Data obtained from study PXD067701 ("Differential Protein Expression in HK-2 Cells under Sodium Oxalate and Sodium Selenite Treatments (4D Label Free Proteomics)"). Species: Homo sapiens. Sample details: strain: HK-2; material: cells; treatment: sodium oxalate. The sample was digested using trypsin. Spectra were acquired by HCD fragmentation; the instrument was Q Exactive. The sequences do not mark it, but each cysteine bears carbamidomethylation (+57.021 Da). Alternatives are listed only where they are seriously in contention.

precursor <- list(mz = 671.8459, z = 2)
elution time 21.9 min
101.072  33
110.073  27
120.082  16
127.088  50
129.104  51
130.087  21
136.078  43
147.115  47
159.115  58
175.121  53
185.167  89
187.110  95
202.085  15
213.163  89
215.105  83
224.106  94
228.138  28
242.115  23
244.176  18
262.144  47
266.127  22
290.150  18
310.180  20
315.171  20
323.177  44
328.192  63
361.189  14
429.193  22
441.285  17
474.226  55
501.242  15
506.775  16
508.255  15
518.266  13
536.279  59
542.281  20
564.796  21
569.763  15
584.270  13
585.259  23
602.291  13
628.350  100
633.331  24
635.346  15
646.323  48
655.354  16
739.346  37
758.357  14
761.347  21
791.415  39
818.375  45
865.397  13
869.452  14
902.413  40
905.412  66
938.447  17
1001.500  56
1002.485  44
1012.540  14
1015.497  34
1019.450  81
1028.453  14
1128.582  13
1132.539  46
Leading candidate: DVILYHQPDDK (firm)
Theoretical neutral mass: 1341.6565 Da; Error: +15.5 ppm; Explained intensity: 36%; Bonds covered: 8 of 10; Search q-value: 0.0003; Neutral mass: 1341.677 Da; Stretches of unproven order: D1-V2, P8-D9
Fragment matches:
101.072  33 immonium Q
110.073  27 immonium H
120.082  16 none
127.088  50 none
129.104  51 y1-H2O+
130.087  21 y1-NH3+
136.078  43 immonium Y
147.115  47 y1+
159.115  58 none
175.121  53 none
185.167  89 none
187.110  95 a2+
202.085  15 none
213.163  89 none
215.105  83 b2+
224.106  94 none
228.138  28 none
242.115  23 none
244.176  18 none
262.144  47 y2+
266.127  22 none
290.150  18 none
310.180  20 b3-H2O+
315.171  20 none
323.177  44 none
328.192  63 b3+
361.189  14 none
429.193  22 int. YHQ
441.285  17 none
474.226  55 y4+
501.242  15 none
506.775  16 none
508.255  15 y8++
518.266  13 none
536.279  59 none
542.281  20 int. LYHQ
564.796  21 y9++
569.763  15 none
584.270  13 y5-H2O+
585.259  23 y5-NH3+
602.291  13 y5+
628.350  100 none
633.331  24 none
635.346  15 none
646.323  48 none
655.354  16 none
739.346  37 y6+
758.357  14 none
761.347  21 none
791.415  39 none
818.375  45 none
865.397  13 none
869.452  14 none
902.413  40 y7+
905.412  66 none
938.447  17 none
1001.500  56 none
1002.485  44 none
1012.540  14 none
1015.497  34 y8+
1019.450  81 none
1028.453  14 none
1128.582  13 y9+
1132.539  46 none